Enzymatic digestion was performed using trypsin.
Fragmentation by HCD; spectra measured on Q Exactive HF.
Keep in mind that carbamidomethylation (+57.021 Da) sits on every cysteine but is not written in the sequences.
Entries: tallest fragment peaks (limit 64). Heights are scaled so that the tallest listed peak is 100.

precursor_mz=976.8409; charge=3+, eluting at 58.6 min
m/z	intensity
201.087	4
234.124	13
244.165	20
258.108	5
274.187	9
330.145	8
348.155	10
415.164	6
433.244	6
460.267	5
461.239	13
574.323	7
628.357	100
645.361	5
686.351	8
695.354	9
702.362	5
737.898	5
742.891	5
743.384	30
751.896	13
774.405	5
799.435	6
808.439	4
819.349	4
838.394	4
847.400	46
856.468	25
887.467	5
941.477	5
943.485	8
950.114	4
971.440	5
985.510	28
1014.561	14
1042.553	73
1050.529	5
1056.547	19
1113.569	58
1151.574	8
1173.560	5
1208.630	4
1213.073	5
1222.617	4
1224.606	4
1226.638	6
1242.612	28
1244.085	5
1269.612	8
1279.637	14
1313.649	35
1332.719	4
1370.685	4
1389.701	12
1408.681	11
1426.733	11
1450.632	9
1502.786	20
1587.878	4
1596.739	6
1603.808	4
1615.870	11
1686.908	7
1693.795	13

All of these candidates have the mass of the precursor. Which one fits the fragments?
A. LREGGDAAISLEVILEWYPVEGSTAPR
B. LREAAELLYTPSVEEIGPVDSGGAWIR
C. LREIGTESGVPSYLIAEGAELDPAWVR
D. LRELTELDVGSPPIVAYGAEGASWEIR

C
In terms of matched b and y ions, the counts are 1 for A, 1 for B, 22 for C and 1 for D.

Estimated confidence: confident, 99%
Peaks accounted for: y2+ +VR (274.187); y3+ +W (460.267); y5+ +PA (628.357); y6+ +D (743.384); y7+ +L (856.468); y8+ +E (985.510); y9+ +A (1056.547); y10+ +G (1113.569); y11+ +E (1242.612); y12+ +A (1313.649); y13+ +I (1426.733); b7+ (799.435); b9+ +SG (943.485); b10+ +V (1042.553); b12+ +PS (1226.638); b13+ +Y (1389.701); b13++ (695.354); b14+ +L (1502.786); b14++ (751.896); b15+ +I (1615.870); b15++ (808.439); b16+ +A (1686.908); y11-H2O+ (1224.606); b12-H2O+ (1208.630); b13-H2O++ (686.351); b14-H2O++ (742.891); a10+ (1014.561); a15+ (1587.878); internal-AE (201.087); internal-AEG (258.108); internal-PSY-H2O (330.145); internal-PSY (348.155); internal-PSYL (461.239); internal-PSYLI (574.323); internal-PSYLIA (645.361)